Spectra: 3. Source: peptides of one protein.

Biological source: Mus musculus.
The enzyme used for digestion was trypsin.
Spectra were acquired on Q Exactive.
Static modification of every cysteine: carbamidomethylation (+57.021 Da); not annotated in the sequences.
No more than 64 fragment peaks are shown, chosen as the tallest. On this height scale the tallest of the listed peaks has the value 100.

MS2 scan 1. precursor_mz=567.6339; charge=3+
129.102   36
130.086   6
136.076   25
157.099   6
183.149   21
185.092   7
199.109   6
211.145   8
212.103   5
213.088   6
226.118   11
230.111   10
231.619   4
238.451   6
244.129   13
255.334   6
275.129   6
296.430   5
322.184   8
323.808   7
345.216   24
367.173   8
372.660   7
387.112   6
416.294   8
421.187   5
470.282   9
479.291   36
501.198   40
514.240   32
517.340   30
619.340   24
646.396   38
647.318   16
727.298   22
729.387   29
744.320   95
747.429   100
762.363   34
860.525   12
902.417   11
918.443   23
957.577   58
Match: KDPSSNDPLTETIRK (high)
Peak identities: y6 = 747.43; b7 = 744.32; y8 = 957.58; internal PSSND = 501.20; y5 = 646.40; y8++ = 479.29; y1-H2O = 129.10; y4 = 517.34; y13++ = 729.39; b7-NH3 = 727.30; internal PL-CO = 183.15; b2 = 244.13; y7 = 860.53; b2-H2O = 226.12; y8-H2O++ = 470.28; y3 = 416.29; internal PL = 211.15; b7++ = 372.66; internal PS = 185.09; internal PS-CO = 157.10; y1-NH3 = 130.09; internal DP = 213.09; b8++ = 421.19

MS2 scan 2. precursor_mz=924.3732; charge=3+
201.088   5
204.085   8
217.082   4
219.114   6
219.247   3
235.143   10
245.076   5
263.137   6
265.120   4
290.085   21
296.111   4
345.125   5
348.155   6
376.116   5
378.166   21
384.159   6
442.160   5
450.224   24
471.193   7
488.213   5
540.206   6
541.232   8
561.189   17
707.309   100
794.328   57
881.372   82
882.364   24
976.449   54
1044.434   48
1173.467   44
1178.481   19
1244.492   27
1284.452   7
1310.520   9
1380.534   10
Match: VYDYYETDEMAFAEYSSPCSTDK (high)
Peak identities: y6 = 707.31; y8 = 881.37; y7 = 794.33; y9 = 1044.43; y10 = 1173.47; y11 = 1244.49; y4 = 450.22; b3 = 378.17; a2 = 235.14; b11 = 1380.53; b4 = 541.23; internal FAE = 348.16; b2 = 263.14; internal AF = 219.11; internal YDY = 442.16; internal SPC = 345.13; internal AE = 201.09; internal DEM = 376.12; internal DE = 245.08; internal TD = 217.08

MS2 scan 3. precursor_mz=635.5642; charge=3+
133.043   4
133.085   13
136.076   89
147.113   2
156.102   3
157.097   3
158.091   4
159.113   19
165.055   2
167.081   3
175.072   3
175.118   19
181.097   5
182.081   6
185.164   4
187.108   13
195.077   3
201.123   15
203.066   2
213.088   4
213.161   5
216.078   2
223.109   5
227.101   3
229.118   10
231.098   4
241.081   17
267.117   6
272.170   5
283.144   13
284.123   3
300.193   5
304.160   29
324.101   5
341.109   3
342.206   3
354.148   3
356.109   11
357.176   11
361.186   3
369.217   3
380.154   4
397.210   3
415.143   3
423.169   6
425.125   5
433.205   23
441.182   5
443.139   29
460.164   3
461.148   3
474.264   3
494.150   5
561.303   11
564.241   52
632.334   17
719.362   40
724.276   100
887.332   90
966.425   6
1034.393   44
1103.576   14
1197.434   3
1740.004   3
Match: EEDSCSYFYCMEER (high)
Peak identities: y5 = 724.28; y6 = 887.33; imm. Y = 136.08; y4 = 564.24; y7 = 1034.39; y2 = 304.16; b4-H2O = 443.14; y3 = 433.21; y1 = 175.12; b2-H2O = 241.08; b3-H2O = 356.11; internal YC = 324.10; y1-NH3 = 158.09; imm. C(cam) = 133.04; a2 = 231.10; internal DS-CO = 175.07; b4 = 461.15; internal DS = 203.07

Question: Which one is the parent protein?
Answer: Murinoglobulin-1 (Mug1, P28665).

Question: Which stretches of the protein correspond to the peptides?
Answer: EEDSCSYFYCMEER (417-430), KDPSSNDPLTETIRK (721-735), VYDYYETDEMAFAEYSSPCSTDK (1451-1473).

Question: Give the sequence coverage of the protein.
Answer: The peptides cover 52 of the 1476 residues, i.e. 4%.